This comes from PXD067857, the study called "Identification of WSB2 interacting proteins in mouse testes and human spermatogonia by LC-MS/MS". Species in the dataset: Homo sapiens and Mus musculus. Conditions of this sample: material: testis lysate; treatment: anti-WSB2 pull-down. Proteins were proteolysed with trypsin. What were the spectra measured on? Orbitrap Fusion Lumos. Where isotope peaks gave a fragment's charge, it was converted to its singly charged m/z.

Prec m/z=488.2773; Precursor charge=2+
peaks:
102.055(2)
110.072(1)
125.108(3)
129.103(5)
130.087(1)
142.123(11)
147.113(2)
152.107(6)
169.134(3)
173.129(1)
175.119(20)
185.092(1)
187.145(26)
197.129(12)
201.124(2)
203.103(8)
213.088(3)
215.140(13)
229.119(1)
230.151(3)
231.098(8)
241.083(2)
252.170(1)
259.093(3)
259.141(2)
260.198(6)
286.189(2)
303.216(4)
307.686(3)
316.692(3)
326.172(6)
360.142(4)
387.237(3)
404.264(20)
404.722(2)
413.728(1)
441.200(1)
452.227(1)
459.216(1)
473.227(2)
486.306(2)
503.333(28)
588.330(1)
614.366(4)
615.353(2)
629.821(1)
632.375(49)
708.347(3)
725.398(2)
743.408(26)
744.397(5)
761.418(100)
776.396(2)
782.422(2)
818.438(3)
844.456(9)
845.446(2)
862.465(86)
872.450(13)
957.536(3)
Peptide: LTEEVTKR (prob. 0.99)
Modified residues: none; Molecular formula: C41H74N12O15; Intensity explained: 85%; Bond coverage: 7 of 7; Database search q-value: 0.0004; Neutral mass: 974.540 Da; Order not fixed by the main ion series: none
Assigned peaks:
- 761.418: y6
- 862.465: y7
- 632.375: y5
- 503.333: y4
- 187.145: a2
- 743.408: y6-H2O
- 175.119: y1
- 404.264: y3
- 215.140: b2
- 197.129: b2-H2O
- 844.456: y7-H2O
- 231.098: int(TE)
- 203.103: int(TE-CO)
- 326.172: b3-H2O
- 744.397: y6-NH3
- 360.142: int(TEE)
- 303.216: y2
- 614.366: y5-H2O
- 213.088: int(TE-H2O)
- 230.151: int(TK)
- 307.686: y5-H2O 2+
- 316.692: y5 2+
- 259.093: int(EE)
- 387.237: y3-NH3
- 845.446: y7-NH3
- 473.227: b4
- 241.083: int(EE-H2O)
- 286.189: y2-NH3
- 102.055: Imm-E
- 486.306: y4-NH3
- 201.124: int(VT)
- 615.353: y5-NH3
- 229.119: int(EV)
- 173.129: int(VT-CO)
- 252.170: y4 2+